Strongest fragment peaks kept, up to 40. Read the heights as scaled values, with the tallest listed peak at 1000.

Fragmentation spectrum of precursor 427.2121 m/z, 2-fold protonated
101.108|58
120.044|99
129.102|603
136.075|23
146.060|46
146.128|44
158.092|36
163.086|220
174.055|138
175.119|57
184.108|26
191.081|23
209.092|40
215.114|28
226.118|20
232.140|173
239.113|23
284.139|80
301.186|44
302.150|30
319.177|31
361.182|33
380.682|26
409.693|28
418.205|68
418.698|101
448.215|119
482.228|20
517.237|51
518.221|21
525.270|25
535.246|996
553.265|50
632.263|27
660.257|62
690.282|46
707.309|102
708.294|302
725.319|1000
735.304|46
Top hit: KW(kyn)SSEGR
How sure: 90%
Modified residues: oxidation to kynurenine on W2
Theoretical neutral mass: 852.4090 Da
Precursor error: +0.8 ppm
Backbone bonds with an ion: 6 of 6
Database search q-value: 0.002
Source protein: Inactive ADP-ribosyltransferase ARH2 (ADPRHL1, Q8NDY3)
Position in protein: 262-268
Protein's organism: Homo sapiens
Precursor neutral mass: 852.410 Da
Stretches of unproven order: none
Interpreted peaks:
- 101.108: a(1)
- 158.092: y(1)-NH3
- 175.119: y(1)
- 215.114: y(2)-NH3
- 232.140: y(2)
- 302.150: b(2)-NH3
- 319.177: b(2)
- 361.182: y(3)
- 418.205: precursor-H2O²⁺
- 418.698: precursor-NH3²⁺
- 448.215: y(4)
- 517.237: y(5)-H2O
- 518.221: y(5)-NH3
- 535.246: y(5)
- 707.309: y(6)-H2O
- 708.294: y(6)-NH3
- 725.319: y(6)

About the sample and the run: Source organism: Homo sapiens. Digestion: trypsin. Data were collected with HCD fragmentation on Q Exactive.